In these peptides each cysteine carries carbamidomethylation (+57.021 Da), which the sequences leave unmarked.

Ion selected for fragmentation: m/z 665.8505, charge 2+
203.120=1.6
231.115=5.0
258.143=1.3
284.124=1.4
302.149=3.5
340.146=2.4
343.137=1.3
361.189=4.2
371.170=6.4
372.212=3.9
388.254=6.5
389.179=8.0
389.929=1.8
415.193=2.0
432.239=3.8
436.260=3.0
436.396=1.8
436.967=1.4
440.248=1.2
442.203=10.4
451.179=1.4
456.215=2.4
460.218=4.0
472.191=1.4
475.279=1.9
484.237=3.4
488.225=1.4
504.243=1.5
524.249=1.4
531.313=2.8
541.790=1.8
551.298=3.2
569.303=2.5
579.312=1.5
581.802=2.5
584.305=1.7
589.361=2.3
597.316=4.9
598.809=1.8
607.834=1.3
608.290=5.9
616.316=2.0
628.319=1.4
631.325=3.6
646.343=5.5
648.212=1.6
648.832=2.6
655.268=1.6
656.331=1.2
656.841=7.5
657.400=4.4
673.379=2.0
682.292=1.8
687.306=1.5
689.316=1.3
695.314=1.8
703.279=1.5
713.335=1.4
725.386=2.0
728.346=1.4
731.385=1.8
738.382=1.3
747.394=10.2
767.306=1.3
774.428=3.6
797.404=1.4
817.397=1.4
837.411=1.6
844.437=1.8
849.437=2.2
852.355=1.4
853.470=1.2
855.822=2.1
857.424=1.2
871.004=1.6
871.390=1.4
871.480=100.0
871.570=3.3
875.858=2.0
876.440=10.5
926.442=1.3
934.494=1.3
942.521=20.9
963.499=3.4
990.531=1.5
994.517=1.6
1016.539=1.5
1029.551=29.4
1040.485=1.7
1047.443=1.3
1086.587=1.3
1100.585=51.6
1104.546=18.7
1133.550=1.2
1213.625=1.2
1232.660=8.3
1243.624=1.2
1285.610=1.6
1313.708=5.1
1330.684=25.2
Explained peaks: 388.254 = y3+, 475.279 = y4+, 774.428 = y7+, 871.480 = y8+, 942.521 = y9+, 1029.551 = y10+, 1100.585 = y11+, 616.316 = y12++, 231.115 = b2+, 302.149 = b3+, 389.179 = b4+, 460.218 = b5+, 258.143 = y2-NH3+, 853.470 = y8-H2O+, 541.790 = y11-H2O++, 1213.625 = y12-H2O+, 371.170 = b4-H2O+, 442.203 = b5-H2O+, 203.120 = a2+, 361.189 = a4+, 656.841 = prec-H2O++, 1330.684 = prec+, 284.124 = internal PEG, 484.237 = internal PEGLS, 597.316 = internal PEGLSL
Ranked matches:
  VMASAPEGLSLQK (prob. 0.99)
Chemical formula: C57H99N15O19S
Mass error: -7.4 ppm
Explained intensity: 61%
Bonds covered: 8 of 12
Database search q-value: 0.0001
Species: Periconia digitata
Measured neutral mass: 1329.686 Da
Order not fixed by the main ion series: E7-L9, L11-K13

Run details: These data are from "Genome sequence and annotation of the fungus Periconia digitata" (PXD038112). The sample was obtained from Periconia digitata. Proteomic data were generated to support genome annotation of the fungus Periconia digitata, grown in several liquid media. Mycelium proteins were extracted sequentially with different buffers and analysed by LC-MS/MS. The sample: strain: Y3 (CNCM I-4278); material: mycelium. The enzyme used for digestion was trypsin. Mass spectrometer: timsTOF Pro.